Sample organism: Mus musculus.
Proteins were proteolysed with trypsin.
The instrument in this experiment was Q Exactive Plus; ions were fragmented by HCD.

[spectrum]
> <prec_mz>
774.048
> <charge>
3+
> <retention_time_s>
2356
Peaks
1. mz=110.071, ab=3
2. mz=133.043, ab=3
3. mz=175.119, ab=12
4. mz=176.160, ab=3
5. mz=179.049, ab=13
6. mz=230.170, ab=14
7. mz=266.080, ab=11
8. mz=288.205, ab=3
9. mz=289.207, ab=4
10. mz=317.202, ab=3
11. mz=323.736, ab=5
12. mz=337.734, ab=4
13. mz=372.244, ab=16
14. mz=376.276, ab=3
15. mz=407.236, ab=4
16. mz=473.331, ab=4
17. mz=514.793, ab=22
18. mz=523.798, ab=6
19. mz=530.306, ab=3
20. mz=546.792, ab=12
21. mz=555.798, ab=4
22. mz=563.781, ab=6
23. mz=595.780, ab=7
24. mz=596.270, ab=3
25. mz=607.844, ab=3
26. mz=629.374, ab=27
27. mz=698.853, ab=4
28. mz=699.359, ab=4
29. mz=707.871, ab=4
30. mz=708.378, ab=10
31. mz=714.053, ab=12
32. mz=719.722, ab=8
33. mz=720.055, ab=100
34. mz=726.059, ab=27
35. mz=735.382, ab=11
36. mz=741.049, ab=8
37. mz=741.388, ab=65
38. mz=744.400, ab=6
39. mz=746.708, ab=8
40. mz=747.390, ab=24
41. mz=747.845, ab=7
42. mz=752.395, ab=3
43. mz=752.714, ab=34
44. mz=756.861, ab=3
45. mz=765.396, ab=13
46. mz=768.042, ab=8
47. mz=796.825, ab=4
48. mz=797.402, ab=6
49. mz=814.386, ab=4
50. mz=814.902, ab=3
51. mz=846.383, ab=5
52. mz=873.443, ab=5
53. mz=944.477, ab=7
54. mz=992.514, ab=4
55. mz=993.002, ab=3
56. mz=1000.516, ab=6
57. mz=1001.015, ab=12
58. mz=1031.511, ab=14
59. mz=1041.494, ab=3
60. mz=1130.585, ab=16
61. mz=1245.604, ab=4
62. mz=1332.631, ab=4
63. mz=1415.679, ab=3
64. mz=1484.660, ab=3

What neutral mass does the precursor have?
That works out to 2319.122 Da: (m/z − 1.00728) × 3.

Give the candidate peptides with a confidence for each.
[TMT6plex]-SK[TMT6plex]S[Phospho]M[Oxidation]SDVSAEDVQNLR
Confidence in the match: 95%
Could also be: none found

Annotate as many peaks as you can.
741.388 precursor-H3PO4³⁺, 752.714 precursor-CH4SO³⁺, 629.374 y5, 372.244 b3-H3PO4²⁺, 1130.585 y10, 1031.511 y9, 230.170 whole tag, 546.792 b6-H3PO4²⁺, 175.119 y1, 768.042 precursor-H2O³⁺, 595.780 b6²⁺, 944.477 y8, 797.402 b11-H3PO4²⁺, 744.400 y6, 873.443 y7, 846.383 b11²⁺, 337.734 b2²⁺, 1245.604 y11, 1332.631 y12, 289.207 a1, 317.202 b1, 530.306 y4, 1415.679 y13-CH4SO, 288.205 y2

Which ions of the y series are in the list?
y1, y2, y4, y5, y6, y7, y8, y9, y10, y11 and y12.

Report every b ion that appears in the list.
b1, b2, b6 and b11.